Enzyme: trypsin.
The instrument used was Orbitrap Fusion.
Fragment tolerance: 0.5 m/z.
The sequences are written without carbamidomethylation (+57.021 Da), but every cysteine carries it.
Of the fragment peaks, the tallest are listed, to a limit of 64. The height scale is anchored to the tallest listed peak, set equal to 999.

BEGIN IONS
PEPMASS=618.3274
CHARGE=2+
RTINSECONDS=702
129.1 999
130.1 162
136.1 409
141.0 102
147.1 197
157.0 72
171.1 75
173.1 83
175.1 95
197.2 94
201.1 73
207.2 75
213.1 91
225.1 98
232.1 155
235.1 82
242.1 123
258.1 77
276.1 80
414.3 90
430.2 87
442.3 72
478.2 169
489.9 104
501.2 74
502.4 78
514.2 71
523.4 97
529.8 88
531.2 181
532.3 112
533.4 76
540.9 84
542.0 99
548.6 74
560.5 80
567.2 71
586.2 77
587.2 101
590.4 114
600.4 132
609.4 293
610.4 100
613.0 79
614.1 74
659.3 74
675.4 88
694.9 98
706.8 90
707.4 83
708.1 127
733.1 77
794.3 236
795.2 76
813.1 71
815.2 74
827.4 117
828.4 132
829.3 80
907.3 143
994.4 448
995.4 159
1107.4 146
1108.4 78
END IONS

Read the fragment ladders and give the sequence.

Taking the precursor at m/z 618.3274 with its charge of 2+, we get a neutral mass of 1234.640 Da.

With water plus a proton (19.018) as the starting point, the y ladder from the C-terminus reads:
y1 147.1: +128.1 = K/Q
y2 276.1: +129.0 = E
y4 478.2: +202.1 = maybe A + M, or D + S, or T + T; order not shown
y? 707.4: +229.2 = maybe D + N, or K/Q + T; order not shown
y? 794.3: +86.9 = S
y? 907.3: +113.0 = L/I
y? 994.4: +87.1 = S
y? 1107.4: +113.0 = L/I
End of the y ladder to MH+: 128.2 = K/Q

Reading from the N-terminal end, the b series starts at a proton (1.007):
b2 242.1: +241.1 = maybe K/Q + L/I; order not shown
b4 442.3: +200.2 = maybe A + E, or L/I + S, or T + V; order not shown
b6 586.2: +143.9 = maybe G + S; order not shown

Joining the ladders at b 586.2 and y 707.4: 56.9 = G
Joining the ladders at b 586.2 and y 478.2: 172.3 = maybe A + T, or D + G; order not shown

Reading, N- to C-terminus: (K/Q)LSLSG<gap 172.3><gap 202.1>E(K/Q) (unresolved stretches are given as masses). I and L are not distinguished.

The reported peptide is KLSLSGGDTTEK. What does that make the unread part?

GD accounts for the 172.3 gap (calc. 172.048).
TT accounts for the 202.1 gap (calc. 202.095).
The whole peptide comes to 1234.640 Da, against 1234.640 measured.

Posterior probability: 99%
Assigned peaks: y1-H2O at 129.1; y1 at 147.1; b2-NH3 at 225.1; b2 at 242.1; y2-H2O at 258.1; y2 at 276.1; a4 at 414.3; b9^2 at 430.2; b4 at 442.3; y4 at 478.2; a5 at 501.2; b6 at 586.2; precursor-H2O^2 at 609.4; y7 at 707.4; y8 at 794.3; y8 isotope at 795.2; y9 at 907.3; y10 at 994.4; y10 isotope at 995.4; y11 at 1107.4; y11 isotope at 1108.4